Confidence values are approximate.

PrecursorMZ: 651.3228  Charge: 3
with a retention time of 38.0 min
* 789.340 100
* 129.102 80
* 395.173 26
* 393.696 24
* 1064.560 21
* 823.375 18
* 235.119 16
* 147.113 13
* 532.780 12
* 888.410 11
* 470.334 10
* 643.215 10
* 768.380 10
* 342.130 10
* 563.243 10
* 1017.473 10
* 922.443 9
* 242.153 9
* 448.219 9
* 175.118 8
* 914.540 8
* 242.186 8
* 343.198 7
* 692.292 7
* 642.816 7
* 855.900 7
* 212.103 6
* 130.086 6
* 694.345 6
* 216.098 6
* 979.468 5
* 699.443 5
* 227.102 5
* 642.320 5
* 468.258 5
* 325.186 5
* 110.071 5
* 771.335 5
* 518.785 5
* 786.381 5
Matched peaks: 147.113 (y1+ +K) | 448.219 (y3+ +WD) | 563.243 (y4+ +D) | 692.292 (y5+ +E) | 789.340 (y6+ +P) | 395.173 (y6++) | 888.410 (y7+ +V) | 855.900 (y14++) | 242.186 (b2+ +IK) | 468.258 (b8++) | 1064.560 (b9+ +E) | 532.780 (b9++) | 129.102 (y1-H2O+) | 130.086 (y1-NH3+) | 216.098 (y3-NH3++) | 771.335 (y6-H2O+) | 227.102 (int. PE) | 235.119 (int. PH) | 342.130 (int. PED) | 110.071 (H immonium)
Best hit: IKPHLMSQEVPEDWDK
Conf.: 99%
Other contenders: none in contention
Monoisotopic mass: 1950.9509 Da
Precursor error: -2.2 ppm
Explained intensity: 68%
Protein: Protein disulfide-isomerase (P4hb, P09103)
Organism: Mus musculus

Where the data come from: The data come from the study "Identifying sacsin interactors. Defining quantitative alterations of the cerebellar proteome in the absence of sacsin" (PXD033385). The study covers Homo sapiens and Mus musculus. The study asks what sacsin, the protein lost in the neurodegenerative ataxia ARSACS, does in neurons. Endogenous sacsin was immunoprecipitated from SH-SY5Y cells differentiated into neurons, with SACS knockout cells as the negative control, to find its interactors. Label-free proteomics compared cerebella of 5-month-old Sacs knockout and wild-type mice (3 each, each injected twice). The sample: strain: C57BL/6; material: cerebellum; genotype: Sacs knockout; extract: whole tissue lysate (8 M urea); method: Orbitrap Exploris 480. The digest was prepared with trypsin. Precursor fragmentation: HCD.